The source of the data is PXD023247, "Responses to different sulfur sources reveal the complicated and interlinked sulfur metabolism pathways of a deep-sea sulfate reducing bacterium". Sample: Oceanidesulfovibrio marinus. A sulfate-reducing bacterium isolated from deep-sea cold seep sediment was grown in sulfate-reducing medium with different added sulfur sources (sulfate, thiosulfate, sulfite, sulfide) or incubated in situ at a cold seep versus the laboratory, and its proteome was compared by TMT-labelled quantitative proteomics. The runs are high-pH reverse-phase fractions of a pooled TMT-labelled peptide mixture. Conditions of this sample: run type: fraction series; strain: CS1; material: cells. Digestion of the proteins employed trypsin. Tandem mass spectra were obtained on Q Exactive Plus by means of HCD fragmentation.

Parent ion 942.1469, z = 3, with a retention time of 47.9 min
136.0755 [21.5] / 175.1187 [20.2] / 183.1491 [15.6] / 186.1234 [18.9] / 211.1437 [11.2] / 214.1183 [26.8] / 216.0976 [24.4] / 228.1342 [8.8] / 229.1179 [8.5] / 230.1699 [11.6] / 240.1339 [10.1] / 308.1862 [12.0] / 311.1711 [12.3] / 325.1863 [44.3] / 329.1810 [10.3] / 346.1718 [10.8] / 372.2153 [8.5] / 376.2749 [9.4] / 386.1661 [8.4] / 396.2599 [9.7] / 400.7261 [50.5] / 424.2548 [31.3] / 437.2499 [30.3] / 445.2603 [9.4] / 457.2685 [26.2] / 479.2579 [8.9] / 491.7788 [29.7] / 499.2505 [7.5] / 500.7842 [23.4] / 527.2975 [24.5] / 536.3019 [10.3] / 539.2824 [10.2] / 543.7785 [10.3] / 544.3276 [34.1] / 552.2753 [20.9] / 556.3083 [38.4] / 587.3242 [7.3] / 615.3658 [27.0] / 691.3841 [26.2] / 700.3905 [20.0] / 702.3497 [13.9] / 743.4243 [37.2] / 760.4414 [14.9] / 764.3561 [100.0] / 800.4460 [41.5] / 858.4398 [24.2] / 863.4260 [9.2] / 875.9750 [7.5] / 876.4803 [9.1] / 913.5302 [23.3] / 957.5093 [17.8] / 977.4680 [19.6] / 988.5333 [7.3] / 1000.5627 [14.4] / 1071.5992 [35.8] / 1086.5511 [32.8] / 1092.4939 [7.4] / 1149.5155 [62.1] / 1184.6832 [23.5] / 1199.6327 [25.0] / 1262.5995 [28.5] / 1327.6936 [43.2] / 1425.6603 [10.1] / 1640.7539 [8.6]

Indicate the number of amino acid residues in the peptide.
Residues: 25.

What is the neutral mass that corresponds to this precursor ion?
2823.419 Da [(m/z − 1.00728) × 3].

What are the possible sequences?
1. (tmt)-SGAVAQGLSAINTYIGDNVPDDYVR - 0.99

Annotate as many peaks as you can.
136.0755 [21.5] imm(Y) / 175.1187 [20.2] y1 / 183.1491 [15.6] none / 186.1234 [18.9] internal NV-CO / 211.1437 [11.2] none / 214.1183 [26.8] internal NV / 216.0976 [24.4] internal NT / 228.1342 [8.8] internal IN / 229.1179 [8.5] none / 230.1699 [11.6] tag ion / 240.1339 [10.1] none / 308.1862 [12.0] none / 311.1711 [12.3] internal NVP / 325.1863 [44.3] none / 329.1810 [10.3] internal INT / 346.1718 [10.8] none / 372.2153 [8.5] none / 376.2749 [9.4] none / 386.1661 [8.4] internal GDNV / 396.2599 [9.7] none / 400.7261 [50.5] none / 424.2548 [31.3] none / 437.2499 [30.3] y3 / 445.2603 [9.4] b3 / 457.2685 [26.2] none / 479.2579 [8.9] none / 491.7788 [29.7] none / 499.2505 [7.5] none / 500.7842 [23.4] none / 527.2975 [24.5] none / 536.3019 [10.3] none / 539.2824 [10.2] none / 543.7785 [10.3] none / 544.3276 [34.1] b4 / 552.2753 [20.9] y4 / 556.3083 [38.4] none / 587.3242 [7.3] none / 615.3658 [27.0] b5 / 691.3841 [26.2] none / 700.3905 [20.0] none / 702.3497 [13.9] none / 743.4243 [37.2] b6 / 760.4414 [14.9] none / 764.3561 [100.0] y6 / 800.4460 [41.5] b7 / 858.4398 [24.2] none / 863.4260 [9.2] y7 / 875.9750 [7.5] none / 876.4803 [9.1] none / 913.5302 [23.3] b8 / 957.5093 [17.8] none / 977.4680 [19.6] y8 / 988.5333 [7.3] none / 1000.5627 [14.4] b9 / 1071.5992 [35.8] b10 / 1086.5511 [32.8] none / 1092.4939 [7.4] y9 / 1149.5155 [62.1] y10 / 1184.6832 [23.5] b11 / 1199.6327 [25.0] none / 1262.5995 [28.5] y11 / 1327.6936 [43.2] none / 1425.6603 [10.1] y12 / 1640.7539 [8.6] y14

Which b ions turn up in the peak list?
b3, b4, b5, b6, b7, b8, b9, b10 and b11.

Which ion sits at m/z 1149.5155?
m/z 1149.5155 is identified as y10, representing the last 10 residues (GDNVPDDYVR), charge 1+.

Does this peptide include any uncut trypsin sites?
No.

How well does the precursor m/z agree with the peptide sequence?
Error -1.9 ppm vs. calculated m/z 942.1487.